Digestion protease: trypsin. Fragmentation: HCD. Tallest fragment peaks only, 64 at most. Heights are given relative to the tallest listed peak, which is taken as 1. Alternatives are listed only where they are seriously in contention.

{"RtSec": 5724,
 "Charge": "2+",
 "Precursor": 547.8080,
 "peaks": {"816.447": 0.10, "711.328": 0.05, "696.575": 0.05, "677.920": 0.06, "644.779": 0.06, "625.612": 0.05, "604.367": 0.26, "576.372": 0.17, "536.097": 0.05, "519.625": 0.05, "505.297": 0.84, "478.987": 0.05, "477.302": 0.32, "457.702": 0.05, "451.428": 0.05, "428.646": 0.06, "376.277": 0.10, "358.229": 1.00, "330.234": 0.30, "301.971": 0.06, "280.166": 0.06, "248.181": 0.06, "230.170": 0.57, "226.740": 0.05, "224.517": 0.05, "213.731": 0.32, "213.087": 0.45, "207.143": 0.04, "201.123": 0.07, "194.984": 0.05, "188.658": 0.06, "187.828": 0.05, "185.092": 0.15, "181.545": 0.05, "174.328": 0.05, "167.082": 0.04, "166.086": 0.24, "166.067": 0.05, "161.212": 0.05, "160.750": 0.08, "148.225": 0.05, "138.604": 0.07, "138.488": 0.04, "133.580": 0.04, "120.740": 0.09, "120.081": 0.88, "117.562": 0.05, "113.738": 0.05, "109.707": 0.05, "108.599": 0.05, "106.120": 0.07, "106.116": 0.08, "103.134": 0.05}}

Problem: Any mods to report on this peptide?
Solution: Yes. What should be reported: a TMT 6/10/11-plex tag on the N-terminus.

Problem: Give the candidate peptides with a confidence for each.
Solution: (+229.16)-QFVPDLF (90%)

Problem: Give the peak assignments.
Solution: 358.229 = b1 | 120.081 = imm F | 505.297 = b2 | 230.170 = tag ion | 213.087 = int(PD) | 477.302 = a2 | 330.234 = a1 | 604.367 = b3 | 166.086 = y1 | 576.372 = a3 | 185.092 = int(PD-CO) | 816.447 = b5